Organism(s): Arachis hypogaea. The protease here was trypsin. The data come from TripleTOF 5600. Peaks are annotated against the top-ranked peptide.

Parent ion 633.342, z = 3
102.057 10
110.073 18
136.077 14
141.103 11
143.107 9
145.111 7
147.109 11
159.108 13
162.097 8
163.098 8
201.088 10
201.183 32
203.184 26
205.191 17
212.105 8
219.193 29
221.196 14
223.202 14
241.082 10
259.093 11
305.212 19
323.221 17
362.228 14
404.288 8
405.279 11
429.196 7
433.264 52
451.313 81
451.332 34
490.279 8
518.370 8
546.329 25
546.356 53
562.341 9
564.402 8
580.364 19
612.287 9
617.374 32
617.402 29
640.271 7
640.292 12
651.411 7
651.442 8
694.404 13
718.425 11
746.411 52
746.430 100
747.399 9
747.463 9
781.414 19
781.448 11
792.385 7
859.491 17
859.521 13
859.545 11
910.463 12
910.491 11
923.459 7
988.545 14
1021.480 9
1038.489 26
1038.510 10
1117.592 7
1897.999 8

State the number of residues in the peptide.
Length: 12 residues.

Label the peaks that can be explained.
y1+ +K(+304.21)	451.313
y2+ +E	580.364
y3+ +N	694.404
y4+ +S	781.448
y5+ +E	910.491
b1+ +(+304.21)-G	362.228
b2+ +A	433.264
b3+ +L	546.356
b4+ +A	617.402
b5+ +E	746.430
b6+ +L	859.521
b7+ +E	988.545
b8+ +E	1117.592
y2-H2O+	562.341
a2+	405.279
a3+	518.370
tag ion	305.212

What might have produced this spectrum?
(+304.21)-GALAELEESNEK(+304.21) - 0.99

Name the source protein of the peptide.
EF-hand domain-containing protein (Ahy_A07g034718, A0A445CCI8), residues 74 to 85 (shared; other genes: 3).

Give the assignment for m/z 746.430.
You are looking at b5+ at m/z 746.430, which corresponds to the first 5 residues (GALAE), charge 1+.

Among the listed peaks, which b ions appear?
b1, b2, b3, b4, b5, b6, b7 and b8.